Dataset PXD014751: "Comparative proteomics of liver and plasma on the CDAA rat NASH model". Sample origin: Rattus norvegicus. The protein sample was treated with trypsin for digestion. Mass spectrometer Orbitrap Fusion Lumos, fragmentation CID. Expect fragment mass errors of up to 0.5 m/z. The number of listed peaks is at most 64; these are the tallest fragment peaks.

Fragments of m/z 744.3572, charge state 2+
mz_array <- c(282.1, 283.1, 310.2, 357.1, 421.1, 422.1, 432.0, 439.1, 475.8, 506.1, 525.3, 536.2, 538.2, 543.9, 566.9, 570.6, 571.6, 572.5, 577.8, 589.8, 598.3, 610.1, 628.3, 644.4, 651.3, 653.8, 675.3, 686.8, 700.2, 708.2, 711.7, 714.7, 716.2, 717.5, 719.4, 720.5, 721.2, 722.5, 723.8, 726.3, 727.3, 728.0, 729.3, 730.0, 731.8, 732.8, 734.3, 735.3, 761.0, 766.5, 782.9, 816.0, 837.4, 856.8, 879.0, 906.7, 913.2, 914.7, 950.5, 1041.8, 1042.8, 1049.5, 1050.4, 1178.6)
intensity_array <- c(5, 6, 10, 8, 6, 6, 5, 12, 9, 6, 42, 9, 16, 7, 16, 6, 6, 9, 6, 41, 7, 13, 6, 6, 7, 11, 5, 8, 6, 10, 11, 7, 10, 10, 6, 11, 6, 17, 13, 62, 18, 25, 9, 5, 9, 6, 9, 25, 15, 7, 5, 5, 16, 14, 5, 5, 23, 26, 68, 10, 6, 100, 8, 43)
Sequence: [+229.1629]-ESEDFIVEQY [98%]
Formula: C64[13C]4H99N12[15N]O24; Mass error: -2.1 ppm; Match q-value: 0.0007; Protein: DNA replication licensing factor MCM6 (Mcm6, Q62724); Order taken from the database: E1-F5, Q9-Y10
What each peak is: 310.2: y2 +QY | 439.1: y3 +E | 538.2: y4 +V | 651.3: y5 +I | 837.4: b5 | 950.5: b6 +I | 1049.5: b7 +V | 1178.6: b8 +E | 735.3: parent-18(2+) | 1050.4: b7 isotope